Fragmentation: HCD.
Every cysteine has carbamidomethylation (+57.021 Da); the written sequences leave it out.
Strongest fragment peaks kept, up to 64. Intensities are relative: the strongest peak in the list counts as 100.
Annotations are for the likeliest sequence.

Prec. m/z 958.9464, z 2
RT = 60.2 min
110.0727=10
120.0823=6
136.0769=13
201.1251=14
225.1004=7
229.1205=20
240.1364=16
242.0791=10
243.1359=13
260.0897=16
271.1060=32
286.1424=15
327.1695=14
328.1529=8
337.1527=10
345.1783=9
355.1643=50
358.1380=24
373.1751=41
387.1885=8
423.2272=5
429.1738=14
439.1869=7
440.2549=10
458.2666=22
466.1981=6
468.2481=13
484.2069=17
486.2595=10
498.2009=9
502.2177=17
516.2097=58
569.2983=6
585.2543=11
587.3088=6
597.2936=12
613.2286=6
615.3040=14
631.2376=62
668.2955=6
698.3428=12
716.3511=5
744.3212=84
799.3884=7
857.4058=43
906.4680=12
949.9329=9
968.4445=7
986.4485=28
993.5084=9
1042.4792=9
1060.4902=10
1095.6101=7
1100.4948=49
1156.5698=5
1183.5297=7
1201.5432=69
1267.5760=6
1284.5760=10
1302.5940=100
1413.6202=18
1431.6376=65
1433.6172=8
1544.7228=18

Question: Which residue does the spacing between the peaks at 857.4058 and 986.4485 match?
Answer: Here the gap is 129.0427, a match for glutamate (E) with its residue mass of 129.0426.

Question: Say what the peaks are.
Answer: y2 at 271.11, y3 at 358.14, y4 at 429.17, y5 at 516.21, y6 at 631.24, y7 at 744.32, y8 at 857.41, y9 at 986.45, y10 at 1100.49, y11 at 1201.54, y12 at 1302.59, y13 at 1431.64, y14 at 1544.72, b2 at 229.12, b3 at 286.14, b4 at 373.18, b5 at 486.26, b6 at 615.30, b7 at 716.35, b10 at 1060.49, y5-H2O at 498.20, y6-H2O at 613.23, y9-H2O at 968.44, y11-H2O at 1183.53, y12-H2O at 1284.58, y13-H2O at 1413.62, b4-H2O at 355.16, b5-H2O at 468.25, b6-H2O at 597.29, b7-H2O at 698.34, b8-H2O at 799.39, b10-H2O at 1042.48, a2 at 201.13, a4 at 345.18, a5 at 458.27, a6 at 587.31, internal SH at 225.10, internal DGS-H2O at 242.08, internal LE at 243.14, internal DGS at 260.09, internal GSLE at 387.19, imm(H) at 110.07

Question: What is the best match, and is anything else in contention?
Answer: LDGSLETTNEILDSASHD
Probability: 0.99

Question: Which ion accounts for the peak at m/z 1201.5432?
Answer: Assignment for m/z 1201.5432: y11, i.e. the last 11 residues (TNEILDSASHD), charge 1+.

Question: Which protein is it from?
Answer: WD repeat domain phosphoinositide-interacting protein 2 (WIPI2, Q9Y4P8), residues 375 to 392.

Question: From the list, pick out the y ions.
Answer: y2, y3, y4, y5, y6, y7, y8, y9, y10, y11, y12, y13 and y14.